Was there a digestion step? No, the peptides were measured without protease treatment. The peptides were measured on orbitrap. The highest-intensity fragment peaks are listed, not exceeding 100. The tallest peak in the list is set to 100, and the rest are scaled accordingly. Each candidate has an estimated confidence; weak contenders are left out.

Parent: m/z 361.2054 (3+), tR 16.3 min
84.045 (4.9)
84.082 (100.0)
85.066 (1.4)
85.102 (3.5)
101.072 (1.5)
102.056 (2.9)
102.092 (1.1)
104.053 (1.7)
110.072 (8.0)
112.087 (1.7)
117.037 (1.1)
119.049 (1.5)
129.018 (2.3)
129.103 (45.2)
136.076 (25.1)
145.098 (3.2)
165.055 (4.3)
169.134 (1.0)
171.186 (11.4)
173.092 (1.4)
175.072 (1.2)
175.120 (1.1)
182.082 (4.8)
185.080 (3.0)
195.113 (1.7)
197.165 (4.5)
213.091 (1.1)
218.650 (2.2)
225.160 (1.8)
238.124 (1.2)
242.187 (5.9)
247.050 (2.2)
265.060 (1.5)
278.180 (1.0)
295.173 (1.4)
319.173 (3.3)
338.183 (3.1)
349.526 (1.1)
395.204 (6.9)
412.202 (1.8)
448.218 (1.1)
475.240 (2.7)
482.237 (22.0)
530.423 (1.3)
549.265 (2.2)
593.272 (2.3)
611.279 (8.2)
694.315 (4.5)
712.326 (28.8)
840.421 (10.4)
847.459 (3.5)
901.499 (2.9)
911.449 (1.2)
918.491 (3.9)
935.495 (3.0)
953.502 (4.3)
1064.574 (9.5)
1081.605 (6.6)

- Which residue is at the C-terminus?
  Y = tyrosine.

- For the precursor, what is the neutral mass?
  1080.594 Da, i.e. (m/z − 1.00728) × 3.

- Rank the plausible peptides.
  KIKTESGRY
Assignment confidence: 0.99
Lower-ranked matches: none found

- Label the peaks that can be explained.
  84.045 (imm E-H2O) | 84.082 (imm K-NH3) | 102.056 (imm E) | 112.087 (imm R-NH3) | 136.076 (imm Y) | 182.082 (y1+) | 225.160 (b2-NH3+) | 242.187 (b2+) | 338.183 (y2+) | 395.204 (y3+) | 412.202 (y7-NH3++) | 482.237 (y4+) | 593.272 (y5-H2O+) | 611.279 (y5+) | 694.315 (y6-H2O+) | 712.326 (y6+) | 840.421 (y7+) | 935.495 (y8-H2O+) | 953.502 (y8+) | 1081.605 (precursor+)